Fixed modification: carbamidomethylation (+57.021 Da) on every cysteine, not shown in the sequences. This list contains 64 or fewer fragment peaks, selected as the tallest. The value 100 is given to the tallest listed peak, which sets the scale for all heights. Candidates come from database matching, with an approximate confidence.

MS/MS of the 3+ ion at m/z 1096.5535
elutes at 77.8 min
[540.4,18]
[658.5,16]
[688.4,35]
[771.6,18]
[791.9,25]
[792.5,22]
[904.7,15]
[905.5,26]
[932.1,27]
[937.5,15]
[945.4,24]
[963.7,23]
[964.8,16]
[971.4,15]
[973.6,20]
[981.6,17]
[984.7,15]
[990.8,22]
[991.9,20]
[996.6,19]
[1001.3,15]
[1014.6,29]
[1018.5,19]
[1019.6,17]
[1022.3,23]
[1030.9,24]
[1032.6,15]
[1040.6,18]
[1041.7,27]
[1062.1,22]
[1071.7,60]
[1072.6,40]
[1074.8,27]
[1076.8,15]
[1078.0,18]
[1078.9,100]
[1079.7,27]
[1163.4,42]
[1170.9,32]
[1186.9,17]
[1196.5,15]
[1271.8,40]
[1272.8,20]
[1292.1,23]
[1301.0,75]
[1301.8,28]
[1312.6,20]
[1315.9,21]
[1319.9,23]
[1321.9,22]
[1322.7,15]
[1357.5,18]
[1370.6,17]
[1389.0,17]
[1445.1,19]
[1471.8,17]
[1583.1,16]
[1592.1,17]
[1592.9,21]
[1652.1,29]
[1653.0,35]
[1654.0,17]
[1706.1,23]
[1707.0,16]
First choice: GADISMIFQDPMTALNPTLTVGDQLGEALLR 0.90
Modified residues: none
Precursor error: -5.8 ppm
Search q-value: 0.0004
Protein's organism: Bacillus subtilis
Order taken from the database: G1-M6, F8-Q9, P11-A14, P17-L19, D23-Q24, G26-R31
What each peak is: b10 1078.9; y24++ 1301.0; y10 1071.7; y22++ 1163.4; y12 1271.8; y10 isotope 1072.6; b7 688.4; y11 1170.9; y9 1014.6; b10 isotope 1079.7; y17++ 905.5; b16 1706.1; b9 963.7; b25++ 1315.9; b15 isotope 1592.9; y12 isotope 1272.8; y9-H2O 996.6; y25++ 1357.5; y7 771.6; b15 1592.1; y15 1583.1; y6 658.5; b16 isotope 1707.0; b9 isotope 964.8

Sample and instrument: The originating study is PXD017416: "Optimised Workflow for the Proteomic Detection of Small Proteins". Sample: Bacillus subtilis subsp. subtilis str. 168. Sample conditions: strain: 168 trp+; material: cells (intracellular proteins); extract: Arg-C digest; method: LTQ Orbitrap Elite, CID. Fragmentation type: CID. Expect fragment mass errors of up to 0.5 m/z.